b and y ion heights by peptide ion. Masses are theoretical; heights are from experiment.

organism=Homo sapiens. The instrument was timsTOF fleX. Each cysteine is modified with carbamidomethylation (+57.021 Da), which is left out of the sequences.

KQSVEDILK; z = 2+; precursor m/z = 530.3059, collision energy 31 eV
	687.33 <85> b6
	800.41 <100> b7
	803.45 <38> y7
	913.50 <17> b8
	931.51 <32> y8

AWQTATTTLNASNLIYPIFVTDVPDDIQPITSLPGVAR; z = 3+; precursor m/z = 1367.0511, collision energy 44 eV
	947.50 <79> y18(2+)
	1010.60 <100> y10
	1070.57 <90> y20(2+)
	1138.66 <13> y11
	1159.57 <71> b11
	1175.64 <40> y22(2+)
	1366.77 <65> y13

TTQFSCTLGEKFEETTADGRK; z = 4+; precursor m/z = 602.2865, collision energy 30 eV
	725.29 <35> b6
	790.90 <19> y14(2+)
	826.34 <7> b7
	877.44 <27> y8
	880.40 <3> b15(2+)
	921.44 <25> y16(2+)
	939.42 <13> b8
	964.95 <100> y17(2+)
	966.44 <18> b17(2+)
	1006.48 <42> y9
	1038.49 <20> y18(2+)
	1052.46 <6> b19(2+)
	1153.55 <24> y10

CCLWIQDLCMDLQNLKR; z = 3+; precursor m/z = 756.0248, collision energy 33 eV
	767.38 <39> y12(2+)
	771.48 <70> y6
	886.51 <15> y7
	916.96 <66> y14(2+)
	973.50 <64> y15(2+)
	976.40 <18> b7
	1017.55 <57> y8
	1053.52 <100> y16(2+)
	1177.58 <15> y9

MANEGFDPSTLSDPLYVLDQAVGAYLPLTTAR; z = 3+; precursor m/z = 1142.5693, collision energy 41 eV
	934.54 <93> y8
	1005.57 <58> y9
	1031.07 <69> y19(2+)
	1050.42 <37> b10
	1062.59 <100> y10
	1161.66 <60> y11
	1163.50 <31> b11

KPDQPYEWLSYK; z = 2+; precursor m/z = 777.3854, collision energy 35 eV
	858.40 <54> b7
	988.48 <44> y7
	1044.48 <70> b8
	1085.53 <70> y8
	1157.56 <65> b9
	1213.59 <46> y9
	1244.59 <100> b10
	1328.62 <14> y10

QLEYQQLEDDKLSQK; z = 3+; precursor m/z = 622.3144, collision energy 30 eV
	833.44 <69> y7
	868.94 <58> y14(2+)
	962.48 <28> y8
	1032.50 <10> b8
	1075.56 <53> y9
	1203.62 <100> y10